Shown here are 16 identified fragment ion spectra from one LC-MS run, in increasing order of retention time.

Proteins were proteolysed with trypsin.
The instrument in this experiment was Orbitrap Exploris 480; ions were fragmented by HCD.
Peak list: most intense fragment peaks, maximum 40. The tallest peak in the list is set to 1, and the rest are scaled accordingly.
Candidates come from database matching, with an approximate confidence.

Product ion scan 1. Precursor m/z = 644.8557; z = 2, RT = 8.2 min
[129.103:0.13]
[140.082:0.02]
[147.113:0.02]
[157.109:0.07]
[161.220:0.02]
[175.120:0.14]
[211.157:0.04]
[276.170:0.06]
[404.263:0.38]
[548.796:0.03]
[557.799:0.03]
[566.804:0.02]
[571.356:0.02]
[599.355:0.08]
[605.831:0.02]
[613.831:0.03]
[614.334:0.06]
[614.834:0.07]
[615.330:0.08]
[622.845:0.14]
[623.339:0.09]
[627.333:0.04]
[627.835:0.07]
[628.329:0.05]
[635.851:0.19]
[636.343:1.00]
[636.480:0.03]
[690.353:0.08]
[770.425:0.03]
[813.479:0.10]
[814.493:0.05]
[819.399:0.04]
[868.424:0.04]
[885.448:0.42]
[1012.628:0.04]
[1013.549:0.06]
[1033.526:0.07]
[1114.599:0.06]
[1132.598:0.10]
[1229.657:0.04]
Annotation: y1+ +R (175.120) | y2+ +T (276.170) | y3+ +K (404.263) | y6+ +GND (690.353) | y7+ +E (819.399) | y9+ +TI (1033.526) | y10+ +V (1132.598) | y10++ (566.804) | b5+ (599.355) | b7+ +GN (770.425) | b8+ +D (885.448) | b9+ +K (1013.549) | b10+ +T (1114.599) | b10++ (557.799) | y1-H2O+ (157.109) | y5-H2O+ (615.330) | b8-NH3+ (868.424) | b10-H2O++ (548.796) | a5+ (571.356) | precursor-H2O++ (635.851) | precursor-NH3++ (636.343)
Rank 1: RVTIEGNDKTR
ID confidence: almost certain
Modified residues: none | Formula: C52H93N19O19 | Theoretical neutral mass: 1287.6895 Da | Explained intensity: 74%

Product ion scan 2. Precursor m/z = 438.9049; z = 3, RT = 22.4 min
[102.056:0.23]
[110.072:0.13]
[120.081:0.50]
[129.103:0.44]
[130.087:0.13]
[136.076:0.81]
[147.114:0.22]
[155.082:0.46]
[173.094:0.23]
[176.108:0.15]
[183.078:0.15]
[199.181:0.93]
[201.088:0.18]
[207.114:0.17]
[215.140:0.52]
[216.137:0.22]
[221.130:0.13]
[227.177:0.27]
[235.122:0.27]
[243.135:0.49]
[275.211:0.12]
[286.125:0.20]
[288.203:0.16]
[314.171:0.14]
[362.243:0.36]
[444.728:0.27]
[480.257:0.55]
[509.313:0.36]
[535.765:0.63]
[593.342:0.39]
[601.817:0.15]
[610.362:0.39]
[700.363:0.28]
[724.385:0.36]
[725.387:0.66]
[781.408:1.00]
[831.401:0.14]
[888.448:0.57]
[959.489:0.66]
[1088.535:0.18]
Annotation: y1+ +K (147.114) | y2+ +K (275.211) | y3+ +S (362.243) | y4+ +F (509.313) | y5+ +T (610.362) | y6+ +D (725.387) | y7+ +Y (888.448) | y7++ (444.728) | y8+ +A (959.489) | y9+ +E (1088.535) | b2+ +IL (227.177) | y1-H2O+ (129.103) | y1-NH3+ (130.087) | y9-H2O++ (535.765) | a2+ (199.181) | int(EA-CO) (173.094) | int(EA-H2O) (183.078) | int(EA) (201.088) | int(LE-CO) (215.140) | int(SK) (216.137) | int(LE) (243.135) | int(LEA) (314.171) | immonium E (102.056) | immonium F (120.081) | immonium Y (136.076)
Rank 1: ILEAYDTFSKK
ID confidence: almost certain
Modified residues: none | Formula: C61H95N13O19 | Theoretical neutral mass: 1313.6867 Da | Explained intensity: 68%

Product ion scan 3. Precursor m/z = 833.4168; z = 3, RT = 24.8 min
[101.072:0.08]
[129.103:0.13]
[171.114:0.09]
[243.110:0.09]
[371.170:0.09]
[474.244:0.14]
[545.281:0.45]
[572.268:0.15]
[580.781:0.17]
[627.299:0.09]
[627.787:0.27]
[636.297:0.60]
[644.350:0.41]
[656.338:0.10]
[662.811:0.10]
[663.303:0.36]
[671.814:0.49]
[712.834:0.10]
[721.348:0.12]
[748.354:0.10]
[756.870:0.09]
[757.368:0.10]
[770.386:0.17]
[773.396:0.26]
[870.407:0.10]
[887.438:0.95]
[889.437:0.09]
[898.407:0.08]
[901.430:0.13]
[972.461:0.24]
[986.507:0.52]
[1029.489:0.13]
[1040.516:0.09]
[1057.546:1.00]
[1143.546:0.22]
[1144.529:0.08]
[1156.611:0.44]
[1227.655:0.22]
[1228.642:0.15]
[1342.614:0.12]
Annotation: y4+ (474.244) | y5+ +A (545.281) | y6+ +V (644.350) | y7+ +E (773.396) | y8+ +N (887.438) | y9+ +V (986.507) | y10+ +A (1057.546) | y11+ +V (1156.611) | y12+ +A (1227.655) | b5+ (656.338) | b6+ +N (770.386) | b7+ +M (901.430) | b8+ +A (972.461) | b9+ +G (1029.489) | b10++ +N (572.268) | b11++ +Q (636.297) | b12+ +A (1342.614) | b12++ (671.814) | b13++ +V (721.348) | b14++ +A (756.870) | y8-NH3+ (870.407) | y10-NH3+ (1040.516) | b11-H2O++ (627.299) | b11-NH3++ (627.787) | b12-H2O++ (662.811) | b12-NH3++ (663.303) | b13-NH3++ (712.834) | b14-NH3++ (748.354) | a1+ (101.072) | int(AV) (171.114) | int(NQ) (243.110) | int(AGNQ) (371.170) | b14++ 13C (757.368)
Rank 1: QRELENMAGNQAVAVNEVANNAR
ID confidence: almost certain
Modified residues: none | Formula: C100H168N36O37S | Theoretical neutral mass: 2497.2092 Da | Explained intensity: 90%

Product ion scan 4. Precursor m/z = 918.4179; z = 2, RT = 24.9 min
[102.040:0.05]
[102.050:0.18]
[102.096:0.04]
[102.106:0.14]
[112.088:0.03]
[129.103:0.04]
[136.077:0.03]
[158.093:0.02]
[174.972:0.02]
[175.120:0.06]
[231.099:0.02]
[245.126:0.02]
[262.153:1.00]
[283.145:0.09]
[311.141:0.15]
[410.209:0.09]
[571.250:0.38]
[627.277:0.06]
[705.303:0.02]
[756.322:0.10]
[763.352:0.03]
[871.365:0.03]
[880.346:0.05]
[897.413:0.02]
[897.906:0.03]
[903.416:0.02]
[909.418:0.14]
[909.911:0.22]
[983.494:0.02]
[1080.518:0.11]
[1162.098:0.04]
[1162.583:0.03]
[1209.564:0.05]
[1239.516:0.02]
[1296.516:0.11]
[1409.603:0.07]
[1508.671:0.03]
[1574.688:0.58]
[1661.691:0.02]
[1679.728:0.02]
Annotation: y1+ +R (175.120) | y2+ +S (262.153) | y5+ +SYD (627.277) | y6+ +E (756.322) | y9++ +NRD (571.250) | y13++ (763.352) | b2+ +YF (311.141) | b3+ +V (410.209) | b9+ (1080.518) | b10+ +E (1209.564) | b13+ +SYD (1574.688) | y1-NH3+ (158.093) | y2-NH3+ (245.126) | y11-NH3+ (1296.516) | y12-NH3+ (1409.603) | y12-NH3++ (705.303) | y13-NH3+ (1508.671) | a2+ (283.145) | precursor-H2O++ (909.418) | precursor-NH3++ (909.911) | immonium R-NH3 (112.088) | immonium Y (136.077)
Rank 1: YFVLGDNRDESYDSR
ID confidence: almost certain
Modified residues: none | Formula: C79H114N22O29 | Theoretical neutral mass: 1834.8122 Da | Explained intensity: 81%

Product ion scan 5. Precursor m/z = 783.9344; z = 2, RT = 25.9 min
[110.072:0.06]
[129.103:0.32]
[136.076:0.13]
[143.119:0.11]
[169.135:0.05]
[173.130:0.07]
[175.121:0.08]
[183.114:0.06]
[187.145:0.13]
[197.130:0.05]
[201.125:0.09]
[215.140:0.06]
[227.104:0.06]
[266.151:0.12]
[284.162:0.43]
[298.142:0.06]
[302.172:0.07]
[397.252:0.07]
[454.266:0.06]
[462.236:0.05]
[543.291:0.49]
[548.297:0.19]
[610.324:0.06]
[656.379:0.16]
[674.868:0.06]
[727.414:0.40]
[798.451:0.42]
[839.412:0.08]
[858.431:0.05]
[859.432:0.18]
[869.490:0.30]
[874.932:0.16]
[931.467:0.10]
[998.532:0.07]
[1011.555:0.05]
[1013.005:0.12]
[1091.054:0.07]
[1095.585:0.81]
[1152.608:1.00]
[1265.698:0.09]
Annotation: y1+ +R (175.121) | y5+ (543.291) | y6+ +L (656.379) | y7+ +A (727.414) | y8+ +A (798.451) | y9+ +A (869.490) | y10+ +E (998.532) | y11+ +P (1095.585) | y11++ (548.297) | y12+ +G (1152.608) | y13+ +L (1265.698) | b2+ +VT (201.125) | b3+ +T (302.172) | y14-H2O++ (674.868) | b2-H2O+ (183.114) | b3-H2O+ (284.162) | b5-H2O+ (454.266) | a2+ (173.130) | int(TL-CO) (187.145) | int(TL-H2O) (197.130) | int(TL) (215.140) | int(PE) (227.104) | int(PEA) (298.142)
Rank 1: VTTLGPEAAALPAAER
ID confidence: almost certain
Modified residues: none | Formula: C68H115N19O23 | Theoretical neutral mass: 1565.8413 Da | Explained intensity: 75%

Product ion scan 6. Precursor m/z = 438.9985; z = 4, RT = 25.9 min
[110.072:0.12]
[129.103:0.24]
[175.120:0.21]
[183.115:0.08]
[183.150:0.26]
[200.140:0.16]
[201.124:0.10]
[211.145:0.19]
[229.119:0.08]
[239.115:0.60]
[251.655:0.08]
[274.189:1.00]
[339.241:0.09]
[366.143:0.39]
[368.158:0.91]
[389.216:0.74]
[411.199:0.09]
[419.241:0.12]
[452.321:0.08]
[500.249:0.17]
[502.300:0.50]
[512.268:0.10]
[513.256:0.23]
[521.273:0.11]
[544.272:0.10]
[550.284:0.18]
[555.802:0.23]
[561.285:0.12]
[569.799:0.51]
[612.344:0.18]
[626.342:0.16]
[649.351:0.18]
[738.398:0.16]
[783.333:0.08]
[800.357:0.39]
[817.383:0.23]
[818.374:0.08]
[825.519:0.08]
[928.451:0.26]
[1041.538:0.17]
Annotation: y1+ +R (175.120) | y2+ +V (274.189) | y3+ +D (389.216) | y4+ +L (502.300) | y4++ (251.655) | y7+ +PLL (825.519) | b4+ (500.249) | b7+ +NGE (800.357) | b8+ +K (928.451) | b9++ +P (513.256) | b10++ +L (569.799) | b11++ +L (626.342) | b7-NH3+ (783.333) | b10-NH3++ (561.285) | int(PL-CO) (183.150) | int(LD-CO) (201.124) | int(PL) (211.145) | int(LD) (229.119) | int(KPL) (339.241)
Rank 1: DRLDNGEKPLLLDVR
ID confidence: almost certain
Modified residues: none | Formula: C75H129N23O25 | Theoretical neutral mass: 1751.9530 Da | Explained intensity: 54%

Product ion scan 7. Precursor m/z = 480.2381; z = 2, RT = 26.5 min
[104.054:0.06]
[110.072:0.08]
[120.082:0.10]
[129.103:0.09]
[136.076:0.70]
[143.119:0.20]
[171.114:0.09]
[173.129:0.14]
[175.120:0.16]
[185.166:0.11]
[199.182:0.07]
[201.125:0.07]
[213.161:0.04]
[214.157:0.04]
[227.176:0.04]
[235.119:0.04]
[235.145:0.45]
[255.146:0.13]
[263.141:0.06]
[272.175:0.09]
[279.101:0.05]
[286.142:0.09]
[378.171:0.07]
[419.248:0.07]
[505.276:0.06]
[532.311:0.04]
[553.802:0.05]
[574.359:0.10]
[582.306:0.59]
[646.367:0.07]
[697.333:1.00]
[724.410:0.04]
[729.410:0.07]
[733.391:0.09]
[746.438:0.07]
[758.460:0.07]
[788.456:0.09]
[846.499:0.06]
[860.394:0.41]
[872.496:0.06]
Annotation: y1+ +R (175.120) | y2+ +P (272.175) | y3+ +F (419.248) | y4+ +Y (582.306) | y5+ +D (697.333) | y6+ +Y (860.394) | b2+ +VY (263.141) | b3+ +D (378.171) | y2-NH3+ (255.146) | a2+ (235.145) | int(YD) (279.101) | immonium F (120.082) | immonium Y (136.076)
Rank 1: VYDYFPR
ID confidence: almost certain
Modified residues: none | Formula: C47H62N10O12 | Theoretical neutral mass: 958.4549 Da | Explained intensity: 66%

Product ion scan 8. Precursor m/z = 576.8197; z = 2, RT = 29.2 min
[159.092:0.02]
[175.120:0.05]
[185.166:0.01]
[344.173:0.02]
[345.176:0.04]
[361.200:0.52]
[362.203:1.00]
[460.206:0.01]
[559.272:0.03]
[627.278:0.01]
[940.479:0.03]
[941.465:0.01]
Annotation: y1+ +R (175.120) | y5+ (627.278) | y8+ +SIL (940.479) | a2+ (185.166)
Rank 1: IVSILSSYDR
ID confidence: highly likely
Modified residues: none | Formula: C51H85N13O17 | Theoretical neutral mass: 1151.6186 Da | Explained intensity: 6%

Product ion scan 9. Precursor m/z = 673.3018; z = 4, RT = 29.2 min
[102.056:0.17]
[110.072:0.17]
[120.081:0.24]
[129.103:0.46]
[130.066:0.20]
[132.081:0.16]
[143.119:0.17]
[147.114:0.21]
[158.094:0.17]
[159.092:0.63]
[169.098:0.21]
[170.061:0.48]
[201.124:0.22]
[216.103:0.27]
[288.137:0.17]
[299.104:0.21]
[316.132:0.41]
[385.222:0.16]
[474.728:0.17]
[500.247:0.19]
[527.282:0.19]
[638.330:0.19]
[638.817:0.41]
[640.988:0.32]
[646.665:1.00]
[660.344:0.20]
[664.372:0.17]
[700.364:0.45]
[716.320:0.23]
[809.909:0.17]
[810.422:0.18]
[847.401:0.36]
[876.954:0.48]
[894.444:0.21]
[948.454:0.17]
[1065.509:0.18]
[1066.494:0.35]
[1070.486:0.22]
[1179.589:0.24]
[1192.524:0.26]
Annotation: y1+ +K (147.114) | y3+ +HT (385.222) | y4+ +D (500.247) | y6+ +SI (700.364) | y7+ +M[Oxidation] (847.401) | y8+ +T (948.454) | y8++ (474.728) | y10+ +DE (1192.524) | y19+++ (716.320) | b2+ +WE (316.132) | y1-H2O+ (129.103) | a2+ (288.137) | immonium E (102.056) | immonium H (110.072) | immonium W (159.092)
Rank 1: WEIDPSHAYNDGIDETM[Oxidation]SIDHTK
ID confidence: highly likely
Modified residues: oxidation on M17 | Formula: C115H168N30O43S | Theoretical neutral mass: 2689.1602 Da | Explained intensity: 38%

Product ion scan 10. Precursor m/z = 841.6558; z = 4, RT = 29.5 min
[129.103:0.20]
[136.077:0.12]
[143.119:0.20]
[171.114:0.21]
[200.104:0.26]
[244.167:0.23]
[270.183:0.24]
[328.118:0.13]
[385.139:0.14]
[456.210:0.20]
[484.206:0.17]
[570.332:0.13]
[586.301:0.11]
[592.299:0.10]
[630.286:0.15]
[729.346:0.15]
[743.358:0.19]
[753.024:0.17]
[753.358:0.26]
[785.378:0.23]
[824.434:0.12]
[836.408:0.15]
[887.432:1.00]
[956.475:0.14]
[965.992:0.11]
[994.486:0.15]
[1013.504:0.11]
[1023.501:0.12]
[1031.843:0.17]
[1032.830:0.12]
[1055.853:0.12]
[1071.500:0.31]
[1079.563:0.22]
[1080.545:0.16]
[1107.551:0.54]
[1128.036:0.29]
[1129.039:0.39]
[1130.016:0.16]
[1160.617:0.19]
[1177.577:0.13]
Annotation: y2+ +PK (244.167) | y6+ (570.332) | y17++ (887.432) | y31+++ (1031.843) | b3+ +AGA (200.104) | b9+ (753.358) | b12+ +GPS (994.486) | b13+ +I (1107.551) | b24++ (1129.039) | b24+++ (753.024) | y1-H2O+ (129.103) | y19-H2O++ (956.475) | y21-H2O++ (1071.500) | a13+ (1079.563) | int(PDD) (328.118) | int(PDDG) (385.139) | int(PDDGV) (484.206) | immonium Y (136.077)
Rank 1: AGAAGGDRPGPSIPDDGVPGDLFHSESYAPSAAPK
ID confidence: highly likely
Modified residues: none | Formula: C146H219N41O51 | Theoretical neutral mass: 3362.5804 Da | Explained intensity: 57%

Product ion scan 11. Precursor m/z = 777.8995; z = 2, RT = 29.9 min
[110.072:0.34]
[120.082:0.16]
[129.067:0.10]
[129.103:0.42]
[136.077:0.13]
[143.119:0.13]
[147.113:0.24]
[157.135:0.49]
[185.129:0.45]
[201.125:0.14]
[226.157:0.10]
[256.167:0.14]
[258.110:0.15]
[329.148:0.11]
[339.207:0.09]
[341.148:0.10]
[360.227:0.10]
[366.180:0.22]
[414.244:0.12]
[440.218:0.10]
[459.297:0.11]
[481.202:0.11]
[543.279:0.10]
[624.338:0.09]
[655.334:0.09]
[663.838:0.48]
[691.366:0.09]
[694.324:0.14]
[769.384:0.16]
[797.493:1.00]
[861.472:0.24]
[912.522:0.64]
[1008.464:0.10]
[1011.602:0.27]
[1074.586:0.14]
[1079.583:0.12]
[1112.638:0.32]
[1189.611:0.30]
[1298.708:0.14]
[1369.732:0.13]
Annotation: y1+ +K (147.113) | y8+ (861.472) | y10+ +NV (1074.586) | y11+ +D (1189.611) | y12++ +H (663.838) | b3+ +DLH (366.180) | b4+ +D (481.202) | b6+ +NV (694.324) | y1-H2O+ (129.103) | y12-NH3++ (655.334) | a2+ (201.125) | precursor-NH3++ (769.384) | int(DNV) (329.148) | immonium H (110.072)
Rank 1: DLHDNVAQDLSSLK
ID confidence: highly likely
Modified residues: none | Formula: C65H107N19O25 | Theoretical neutral mass: 1553.7686 Da | Explained intensity: 36%

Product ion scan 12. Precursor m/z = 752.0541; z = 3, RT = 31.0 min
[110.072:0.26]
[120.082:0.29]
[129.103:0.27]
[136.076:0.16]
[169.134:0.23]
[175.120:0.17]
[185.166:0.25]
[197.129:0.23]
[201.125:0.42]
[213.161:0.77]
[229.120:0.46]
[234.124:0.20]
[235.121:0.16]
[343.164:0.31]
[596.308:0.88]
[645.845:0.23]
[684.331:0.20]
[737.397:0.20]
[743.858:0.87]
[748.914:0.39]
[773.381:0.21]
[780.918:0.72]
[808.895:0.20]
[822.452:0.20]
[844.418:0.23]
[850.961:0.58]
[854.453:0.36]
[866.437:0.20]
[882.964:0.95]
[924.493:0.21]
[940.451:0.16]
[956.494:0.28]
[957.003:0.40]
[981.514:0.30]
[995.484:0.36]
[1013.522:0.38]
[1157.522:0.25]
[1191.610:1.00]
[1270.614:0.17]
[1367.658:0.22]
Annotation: y1+ +R (175.120) | y15++ (780.918) | y16++ +F (854.453) | y17++ +G (882.964) | y18++ +F (956.494) | y19++ +N (1013.522) | b2+ +VE (229.120) | b3+ +N (343.164) | y15-CH4SO++ (748.914) | y16-CH4SO++ (822.452) | y17-CH4SO++ (850.961) | y18-CH4SO++ (924.493) | y19-CH4SO++ (981.514) | b17-NH3++ (866.437) | a2+ (201.125) | immonium F (120.082) | y18++ 13C (957.003)
Rank 1: VENFGFGTTSEAARPALM[Oxidation]ALR
ID confidence: highly likely
Modified residues: oxidation on M18 | Formula: C98H156N28O31S | Theoretical neutral mass: 2253.1212 Da | Explained intensity: 46%

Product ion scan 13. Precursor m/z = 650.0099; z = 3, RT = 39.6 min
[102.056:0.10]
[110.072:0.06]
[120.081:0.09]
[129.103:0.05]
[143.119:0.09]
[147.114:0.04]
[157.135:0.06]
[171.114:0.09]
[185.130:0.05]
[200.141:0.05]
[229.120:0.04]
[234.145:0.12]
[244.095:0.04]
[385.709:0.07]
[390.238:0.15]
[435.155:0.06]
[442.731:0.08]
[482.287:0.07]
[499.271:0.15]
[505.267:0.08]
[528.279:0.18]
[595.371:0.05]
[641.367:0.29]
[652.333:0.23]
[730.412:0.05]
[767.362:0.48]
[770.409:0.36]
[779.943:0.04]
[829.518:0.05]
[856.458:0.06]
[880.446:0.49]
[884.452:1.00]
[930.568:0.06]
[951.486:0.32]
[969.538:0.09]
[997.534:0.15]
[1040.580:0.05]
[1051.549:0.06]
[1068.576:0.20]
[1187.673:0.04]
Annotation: y1+ +K (147.114) | y2+ +S (234.145) | y4+ +GV (390.238) | y5+ +D (505.267) | y6+ +F (652.333) | y7+ +D (767.362) | y8+ +L (880.446) | y9+ +A (951.486) | b4+ (528.279) | b5+ +L (641.367) | b6+ +E (770.409) | b6++ (385.709) | b7+ +N (884.452) | b7++ (442.731) | b8+ +L (997.534) | b8++ (499.271) | b9+ +A (1068.576) | y1-H2O+ (129.103) | b9-NH3+ (1051.549) | a7+ (856.458) | a8+ (969.538) | a9+ (1040.580) | int(LA-CO) (157.135) | int(LA) (185.130) | int(LD) (229.120) | int(EN) (244.095) | int(DFDG) (435.155) | immonium E (102.056) | immonium F (120.081)
Rank 1: RLEELENLALDFDGVSK
ID confidence: almost certain
Modified residues: none | Formula: C85H138N22O30 | Theoretical neutral mass: 1946.9949 Da | Explained intensity: 89%

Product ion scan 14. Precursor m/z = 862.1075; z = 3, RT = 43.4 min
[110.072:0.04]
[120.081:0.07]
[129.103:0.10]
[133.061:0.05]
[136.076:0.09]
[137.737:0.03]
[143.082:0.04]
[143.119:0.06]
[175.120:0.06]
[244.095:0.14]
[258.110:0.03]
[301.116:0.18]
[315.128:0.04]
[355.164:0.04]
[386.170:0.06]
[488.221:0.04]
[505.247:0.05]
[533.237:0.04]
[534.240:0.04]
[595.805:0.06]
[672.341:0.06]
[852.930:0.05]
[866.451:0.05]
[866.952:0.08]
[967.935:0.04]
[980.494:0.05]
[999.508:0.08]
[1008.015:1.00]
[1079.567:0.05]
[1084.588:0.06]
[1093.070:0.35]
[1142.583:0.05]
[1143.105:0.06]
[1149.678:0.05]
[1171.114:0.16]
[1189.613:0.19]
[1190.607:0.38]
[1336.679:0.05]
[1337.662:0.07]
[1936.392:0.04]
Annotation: y1+ +R (175.120) | y14++ (866.451) | y17++ +PAD (1008.015) | y19++ +GI (1093.070) | y21++ +GV (1171.114) | b2+ +DQ (244.095) | b3+ +G (301.116) | y17-NH3++ (999.508) | immonium H (110.072) | immonium F (120.081) | y14++ 13C (866.952)
Rank 1: DQGVGIPADQLESIFDRFHQVGR
ID confidence: highly likely
Modified residues: none | Formula: C113H174N34O36 | Theoretical neutral mass: 2583.2830 Da | Explained intensity: 53%

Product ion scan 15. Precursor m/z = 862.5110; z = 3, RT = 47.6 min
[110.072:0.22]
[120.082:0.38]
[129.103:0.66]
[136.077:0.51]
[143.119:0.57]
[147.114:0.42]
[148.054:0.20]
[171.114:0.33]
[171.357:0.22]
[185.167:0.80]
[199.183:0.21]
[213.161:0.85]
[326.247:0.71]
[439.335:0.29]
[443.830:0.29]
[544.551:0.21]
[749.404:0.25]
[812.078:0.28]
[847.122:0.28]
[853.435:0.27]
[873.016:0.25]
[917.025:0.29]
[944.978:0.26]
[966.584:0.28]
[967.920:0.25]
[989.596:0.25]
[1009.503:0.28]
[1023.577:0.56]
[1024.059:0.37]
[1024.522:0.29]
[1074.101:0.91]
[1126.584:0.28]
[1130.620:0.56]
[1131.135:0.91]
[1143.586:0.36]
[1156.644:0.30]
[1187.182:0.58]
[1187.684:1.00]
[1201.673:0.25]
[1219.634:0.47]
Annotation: y1+ +K (147.114) | y9+ (989.596) | y16++ (873.016) | y19++ +DVS (1023.577) | y20++ +T (1074.101) | y22++ +LL (1187.182) | b2+ +LV (213.161) | b3+ +L (326.247) | b4+ +L (439.335) | y1-H2O+ (129.103) | a2+ (185.167) | y22++ 13C (1187.684)
Rank 1: LVLLTDVSGVLDKDKTLISSLDIK
ID confidence: highly likely
Modified residues: none | Formula: C116H205N27O38 | Theoretical neutral mass: 2584.4939 Da | Explained intensity: 44%

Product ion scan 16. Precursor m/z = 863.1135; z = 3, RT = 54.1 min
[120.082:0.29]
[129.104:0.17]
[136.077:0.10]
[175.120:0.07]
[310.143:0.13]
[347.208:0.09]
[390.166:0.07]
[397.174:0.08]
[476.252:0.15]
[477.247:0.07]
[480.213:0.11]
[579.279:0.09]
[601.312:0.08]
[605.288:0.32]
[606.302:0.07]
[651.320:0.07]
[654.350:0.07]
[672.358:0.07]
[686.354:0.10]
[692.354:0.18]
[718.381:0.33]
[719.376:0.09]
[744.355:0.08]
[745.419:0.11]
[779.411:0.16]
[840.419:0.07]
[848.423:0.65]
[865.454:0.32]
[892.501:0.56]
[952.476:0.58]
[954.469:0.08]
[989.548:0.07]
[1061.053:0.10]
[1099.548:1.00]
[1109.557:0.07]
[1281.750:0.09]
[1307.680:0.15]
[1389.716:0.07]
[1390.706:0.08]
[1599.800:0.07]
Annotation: y1+ +R (175.120) | y3+ +TA (347.208) | y4+ +E (476.252) | y5+ +E (605.288) | y6+ +I (718.381) | y7+ +F (865.454) | y8+ +S (952.476) | y9+ +F (1099.548) | y15++ (848.423) | b7+ (745.419) | b8+ +F (892.501) | b9+ +P (989.548) | b11++ +PD (601.312) | b13+ +ST (1389.716) | b13-H2O++ (686.354) | int(PPD) (310.143) | int(PPDS) (397.174) | immonium F (120.082)
Rank 1: IKGFADLFPPDSTVFSFIEETAR
ID confidence: almost certain
Modified residues: none | Formula: C121H179N27O36 | Theoretical neutral mass: 2586.3006 Da | Explained intensity: 70%